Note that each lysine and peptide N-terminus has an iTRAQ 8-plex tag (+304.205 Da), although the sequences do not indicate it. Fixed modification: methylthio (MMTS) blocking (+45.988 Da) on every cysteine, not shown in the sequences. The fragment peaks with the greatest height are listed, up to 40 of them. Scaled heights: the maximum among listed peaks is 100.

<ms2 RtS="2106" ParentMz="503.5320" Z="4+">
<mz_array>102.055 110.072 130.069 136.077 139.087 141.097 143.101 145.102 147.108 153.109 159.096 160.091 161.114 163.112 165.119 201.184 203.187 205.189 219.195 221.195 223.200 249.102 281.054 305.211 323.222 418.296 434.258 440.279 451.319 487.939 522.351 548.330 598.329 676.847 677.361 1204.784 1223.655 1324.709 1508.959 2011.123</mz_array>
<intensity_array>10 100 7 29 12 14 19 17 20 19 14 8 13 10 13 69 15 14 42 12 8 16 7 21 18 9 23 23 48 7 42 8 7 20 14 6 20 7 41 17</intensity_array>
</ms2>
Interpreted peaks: 451.319 is y1 | 522.351 is y2 | 434.258 is b1 | 1223.655 is b7 | 676.847 is b8²⁺ | 102.055 is E immonium | 110.072 is H immonium | 136.077 is Y immonium | 305.211 is tag ion
Top hit: EYDRLLEEHAK (prob. 0.99)
PTMs: only the fixed ones; Precursor mass error: -0.3 ppm; Share of listed intensity explained: 38%; Bonds covered: 5 of 10; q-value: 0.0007; From protein: B-cell receptor-associated protein 31 (BCAP31, P51572); Residues: 222-232; Observed mass: 2010.099 Da; Order not fixed by the main ion series: Y2-E7

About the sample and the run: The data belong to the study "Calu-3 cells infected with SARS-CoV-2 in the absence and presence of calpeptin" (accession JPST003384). Source species: Homo sapiens. Experimental condition: strain: Calu-3; material: cells. The proteins had been digested by trypsin. The mass spectrometer was TripleTOF 5600.